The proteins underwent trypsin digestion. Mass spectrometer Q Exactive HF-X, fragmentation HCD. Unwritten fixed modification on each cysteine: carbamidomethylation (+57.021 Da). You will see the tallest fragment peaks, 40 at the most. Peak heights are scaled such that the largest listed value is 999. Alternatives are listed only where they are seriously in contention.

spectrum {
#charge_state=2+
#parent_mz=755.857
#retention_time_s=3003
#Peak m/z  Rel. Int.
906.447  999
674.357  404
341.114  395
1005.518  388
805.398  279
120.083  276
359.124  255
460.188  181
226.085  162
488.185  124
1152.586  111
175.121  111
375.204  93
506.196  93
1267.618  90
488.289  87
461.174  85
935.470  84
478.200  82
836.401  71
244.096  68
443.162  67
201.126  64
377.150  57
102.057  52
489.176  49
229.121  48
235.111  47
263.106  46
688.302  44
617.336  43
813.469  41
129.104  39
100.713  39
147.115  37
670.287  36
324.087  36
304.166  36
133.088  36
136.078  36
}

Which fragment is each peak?
y1 +R	175.121
y2 +E	304.166
y3 +A	375.204
y4 +I	488.289
y5 +E	617.336
y6 +G	674.357
y7 +M	805.398
y8 +T	906.447
y9 +V	1005.518
y10 +F	1152.586
y11 +D	1267.618
b2 +EN	244.096
b3 +D	359.124
b4 +F	506.196
b2-H2O	226.085
b3-H2O	341.114
b4-H2O	488.185
b6-H2O	688.302
a1	102.057
a4	478.200
internal-VT	201.126
internal-DF-CO	235.111
internal-DF	263.106
internal-NDF	377.150
imm. F	120.083

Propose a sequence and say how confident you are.
ENDFVTMGEIAER, probability 0.99

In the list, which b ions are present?
b2, b3 and b4.